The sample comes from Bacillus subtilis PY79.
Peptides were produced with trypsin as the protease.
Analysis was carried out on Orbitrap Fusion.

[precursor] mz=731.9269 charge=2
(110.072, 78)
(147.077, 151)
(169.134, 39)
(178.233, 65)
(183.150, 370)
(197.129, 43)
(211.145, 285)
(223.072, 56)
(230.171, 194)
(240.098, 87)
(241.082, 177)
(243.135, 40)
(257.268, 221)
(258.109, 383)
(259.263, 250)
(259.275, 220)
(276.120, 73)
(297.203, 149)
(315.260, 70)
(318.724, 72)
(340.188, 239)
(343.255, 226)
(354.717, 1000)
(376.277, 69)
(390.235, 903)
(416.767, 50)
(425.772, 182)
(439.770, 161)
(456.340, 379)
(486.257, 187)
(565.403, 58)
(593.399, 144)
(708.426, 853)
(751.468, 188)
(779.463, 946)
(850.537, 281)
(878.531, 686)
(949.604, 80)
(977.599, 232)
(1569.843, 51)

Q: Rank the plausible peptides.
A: (tmt)-LLHDAVVPLEQ, probability 99%

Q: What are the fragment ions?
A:
ion	m/z
immonium H	110.07
y1	147.08
int. VP-CO	169.13
int. PL-CO	183.15
int. VP	197.13
int. PL	211.15
cleaved tag	230.17
int. LE	243.14
y2-H2O	258.11
y2	276.12
a1	315.26
int. PLE	340.19
b1	343.26
b5++	390.24
b6++	439.77
b2	456.34
y4	486.26
a3	565.40
b3	593.40
b4	708.43
a5	751.47
b5	779.46
a6	850.54
b6	878.53
a7	949.60
b7	977.60

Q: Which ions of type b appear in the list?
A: b1, b2, b3, b4, b5, b6 and b7.